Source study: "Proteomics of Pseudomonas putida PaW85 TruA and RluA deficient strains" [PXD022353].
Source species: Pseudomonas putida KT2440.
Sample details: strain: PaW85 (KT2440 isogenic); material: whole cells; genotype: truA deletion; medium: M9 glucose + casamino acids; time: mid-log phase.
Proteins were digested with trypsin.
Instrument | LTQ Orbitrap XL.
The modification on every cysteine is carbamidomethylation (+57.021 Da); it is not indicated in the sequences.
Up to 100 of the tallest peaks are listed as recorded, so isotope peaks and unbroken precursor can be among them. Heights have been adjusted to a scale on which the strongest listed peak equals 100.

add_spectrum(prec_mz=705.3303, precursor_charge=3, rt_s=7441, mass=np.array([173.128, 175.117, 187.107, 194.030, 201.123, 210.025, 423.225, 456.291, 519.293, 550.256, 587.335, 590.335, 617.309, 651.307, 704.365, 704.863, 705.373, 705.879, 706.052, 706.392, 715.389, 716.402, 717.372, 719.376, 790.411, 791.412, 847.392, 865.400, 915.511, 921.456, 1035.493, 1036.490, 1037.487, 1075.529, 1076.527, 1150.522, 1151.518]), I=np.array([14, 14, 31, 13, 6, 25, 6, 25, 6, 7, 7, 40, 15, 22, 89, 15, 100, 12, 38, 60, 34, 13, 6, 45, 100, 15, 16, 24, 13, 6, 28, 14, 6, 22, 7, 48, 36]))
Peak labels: 173.128: int. TV-CO, 187.107: a2, 201.123: int. TV, 519.293: y4, 590.335: y5, 719.376: y6, 790.411: y7, 791.412: y7 iso1, 847.392: b8-H2O, 865.400: b8, 921.456: y8, 1035.493: y10, 1036.490: y10 iso1, 1037.487: y10 iso2, 1150.522: y11, 1151.518: y11 iso1
Leading candidate: DVKNSGYTVDGGMAEACIVK
Assignment confidence: 90%
Modified residues: only the fixed ones | Chemical formula: C88H144N24O32S2 | Calculated monoisotopic mass: 2112.9820 Da | Precursor error: -6.1 ppm | Share of listed intensity explained: 45% | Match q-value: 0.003